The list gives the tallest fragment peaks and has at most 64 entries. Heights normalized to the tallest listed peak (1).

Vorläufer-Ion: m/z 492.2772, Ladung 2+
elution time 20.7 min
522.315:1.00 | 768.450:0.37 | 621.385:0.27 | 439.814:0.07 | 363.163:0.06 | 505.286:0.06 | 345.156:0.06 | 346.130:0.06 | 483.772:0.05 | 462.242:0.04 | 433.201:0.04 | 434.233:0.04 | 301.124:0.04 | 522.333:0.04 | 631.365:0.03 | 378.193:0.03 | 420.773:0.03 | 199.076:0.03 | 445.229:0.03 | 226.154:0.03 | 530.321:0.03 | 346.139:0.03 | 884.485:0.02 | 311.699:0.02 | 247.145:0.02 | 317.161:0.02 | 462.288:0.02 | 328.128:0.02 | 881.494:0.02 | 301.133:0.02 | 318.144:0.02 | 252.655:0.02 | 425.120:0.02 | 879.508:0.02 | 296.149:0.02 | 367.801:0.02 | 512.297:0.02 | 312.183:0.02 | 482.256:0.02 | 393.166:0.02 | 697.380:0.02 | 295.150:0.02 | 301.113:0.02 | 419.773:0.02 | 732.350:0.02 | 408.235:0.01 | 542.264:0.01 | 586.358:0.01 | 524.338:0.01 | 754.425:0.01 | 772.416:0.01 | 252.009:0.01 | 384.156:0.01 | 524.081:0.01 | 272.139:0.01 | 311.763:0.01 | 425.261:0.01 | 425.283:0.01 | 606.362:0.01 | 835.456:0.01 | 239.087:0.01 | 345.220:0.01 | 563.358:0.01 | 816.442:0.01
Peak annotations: internal FV = 247.145, y2-NH3 = 295.150, y2 = 312.183, b3-H2O = 345.156, b3-NH3 = 346.139, b3 = 363.163, y3-NH3 = 408.235, y3 = 425.261, b4 = 462.242, y4-NH3 = 505.286, y4 = 522.315, b5-NH3 = 542.264, y5 = 621.385, y6 = 768.450
Putative IDs:
1) NTFVPIHR [near certain]
Elemental formula: C45H70N14O11
Error: +5.1 ppm
Precursor neutral mass: 982.540 Da
Order taken from the database: N1-T2, H7-R8

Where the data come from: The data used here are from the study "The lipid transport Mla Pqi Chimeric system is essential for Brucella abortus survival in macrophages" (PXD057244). In terms of species, the sample is from Brucella abortus. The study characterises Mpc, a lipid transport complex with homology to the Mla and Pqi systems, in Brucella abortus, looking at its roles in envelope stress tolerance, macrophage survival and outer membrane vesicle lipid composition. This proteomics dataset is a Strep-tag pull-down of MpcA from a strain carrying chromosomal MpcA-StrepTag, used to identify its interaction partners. Conditions of this sample: material: cell lysate; extract: Strep-tag affinity pull-down of MpcA (MagStrep XT beads). The proteins were cleaved with trypsin. Spectra from timsTOF Pro.